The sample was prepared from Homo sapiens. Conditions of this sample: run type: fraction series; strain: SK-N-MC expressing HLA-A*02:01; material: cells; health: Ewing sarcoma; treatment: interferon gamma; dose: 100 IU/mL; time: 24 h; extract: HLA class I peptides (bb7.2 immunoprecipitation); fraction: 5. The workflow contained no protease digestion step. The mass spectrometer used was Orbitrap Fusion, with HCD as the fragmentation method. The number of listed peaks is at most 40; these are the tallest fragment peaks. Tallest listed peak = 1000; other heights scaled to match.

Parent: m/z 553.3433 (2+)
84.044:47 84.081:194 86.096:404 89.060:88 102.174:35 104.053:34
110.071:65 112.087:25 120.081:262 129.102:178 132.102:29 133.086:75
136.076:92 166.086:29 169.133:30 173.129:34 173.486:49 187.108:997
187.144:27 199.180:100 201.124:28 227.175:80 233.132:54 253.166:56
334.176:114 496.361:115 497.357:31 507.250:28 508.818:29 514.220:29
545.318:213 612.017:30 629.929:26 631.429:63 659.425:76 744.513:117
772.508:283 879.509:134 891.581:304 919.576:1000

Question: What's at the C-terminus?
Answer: It is alanine (A).

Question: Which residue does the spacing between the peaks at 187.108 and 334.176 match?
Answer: Subtraction gives 147.068, which matches the residue mass of phenylalanine (F) (147.068).

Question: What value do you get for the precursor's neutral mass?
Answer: It is 1104.672 Da, since (m/z − 1.00728) × 2 gives that value.

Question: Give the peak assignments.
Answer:
y2 +PA: 187.108
y3 +F: 334.176
y7: 879.509
b2 +LL: 227.175
b4 +LR: 496.361
b5 +Y: 659.425
b6 +L: 772.508
b7 +F: 919.576
b8^2 +P: 508.818
a2: 199.180
a5: 631.429
a6: 744.513
a7: 891.581
immonium L/I: 86.096
immonium R-17: 112.087
immonium F: 120.081
immonium Y: 136.076

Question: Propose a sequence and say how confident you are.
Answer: LLLRYLFPA, confident

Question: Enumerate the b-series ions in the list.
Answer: b2, b4, b5, b6, b7 and b8.

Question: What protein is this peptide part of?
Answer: Protein APCDD1 (APCDD1, Q8J025), residues 7 to 15.

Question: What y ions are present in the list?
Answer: y2, y3 and y7.